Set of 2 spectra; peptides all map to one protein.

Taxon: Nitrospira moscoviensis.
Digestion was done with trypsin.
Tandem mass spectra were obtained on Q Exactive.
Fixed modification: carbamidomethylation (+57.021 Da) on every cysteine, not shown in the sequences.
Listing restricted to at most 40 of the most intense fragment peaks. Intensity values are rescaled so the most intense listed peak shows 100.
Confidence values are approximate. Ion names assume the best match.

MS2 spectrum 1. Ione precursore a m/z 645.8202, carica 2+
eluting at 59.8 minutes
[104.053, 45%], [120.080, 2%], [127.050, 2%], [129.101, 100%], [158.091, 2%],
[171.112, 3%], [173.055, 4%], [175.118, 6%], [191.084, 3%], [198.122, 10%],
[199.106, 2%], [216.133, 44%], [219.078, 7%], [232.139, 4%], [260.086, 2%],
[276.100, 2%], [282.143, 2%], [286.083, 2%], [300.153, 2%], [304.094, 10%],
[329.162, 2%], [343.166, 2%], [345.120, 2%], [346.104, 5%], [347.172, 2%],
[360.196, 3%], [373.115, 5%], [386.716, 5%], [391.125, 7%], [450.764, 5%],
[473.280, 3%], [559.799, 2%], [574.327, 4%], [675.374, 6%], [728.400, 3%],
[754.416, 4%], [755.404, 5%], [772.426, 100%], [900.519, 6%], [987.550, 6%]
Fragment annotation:
y1 +R: 175.118
y2 +G: 232.139
y3 +Q: 360.196
y4 +L: 473.280
y5 +T: 574.327
y6 +T: 675.374
y7 +P: 772.426
y7++: 386.716
y8 +K: 900.519
y8++: 450.764
y9 +S: 987.550
y10++ +M: 559.799
b2 +GD: 173.055
b3 +M: 304.094
b4 +S: 391.125
y1-NH3: 158.091
y3-NH3: 343.166
y7-H2O: 754.416
y7-NH3: 755.404
b3-H2O: 286.083
b4-H2O: 373.115
a3: 276.100
int. PT-CO: 171.112
int. MS-CO: 191.084
int. SK-H2O: 198.122
int. PT: 199.106
int. SK: 216.133
int. MS: 219.078
int. PTT-H2O: 282.143
int. PTT: 300.153
int. MSK-H2O: 329.162
int. MSK: 347.172
imm M: 104.053
Sequence: GDMSKPTTLQGR (high, 99%)

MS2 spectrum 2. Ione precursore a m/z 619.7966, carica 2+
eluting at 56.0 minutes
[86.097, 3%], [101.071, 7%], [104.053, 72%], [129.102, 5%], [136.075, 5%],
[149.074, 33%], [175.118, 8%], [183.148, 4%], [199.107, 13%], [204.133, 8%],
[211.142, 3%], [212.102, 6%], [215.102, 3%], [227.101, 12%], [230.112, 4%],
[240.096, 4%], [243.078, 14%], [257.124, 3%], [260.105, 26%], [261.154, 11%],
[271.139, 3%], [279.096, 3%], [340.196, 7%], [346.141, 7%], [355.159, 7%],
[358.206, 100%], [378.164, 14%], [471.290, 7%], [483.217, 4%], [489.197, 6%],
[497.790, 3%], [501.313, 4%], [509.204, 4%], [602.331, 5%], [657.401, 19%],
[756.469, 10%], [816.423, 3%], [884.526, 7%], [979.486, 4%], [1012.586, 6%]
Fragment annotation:
y2 +GK: 204.133
y3 +G: 261.154
y4 +P: 358.206
y5 +I: 471.290
y6 +M: 602.331
y8 +DV: 816.423
y9 +Y: 979.486
b2 +MQ: 260.105
y1-H2O: 129.102
y4-H2O: 340.196
b2-NH3: 243.078
int. IP-CO: 183.148
int. IP: 211.142
int. PGG: 212.102
int. DV: 215.102
int. YD: 279.096
int. DVM: 346.141
int. YDV: 378.164
int. YDVM: 509.204
imm L/I: 86.097
imm Q: 101.071
imm M: 104.053
imm Y: 136.075
Sequence: MQYDVMIPGGK (high, 99%)

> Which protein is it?
Uncharacterized protein (NITMOv2_4475, A0A0K2GIZ3).

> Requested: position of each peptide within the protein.
GDMSKPTTLQGR (37-48), MQYDVMIPGGK (192-202).

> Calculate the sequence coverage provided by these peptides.
Of 218 residues, they cover 23 (11%).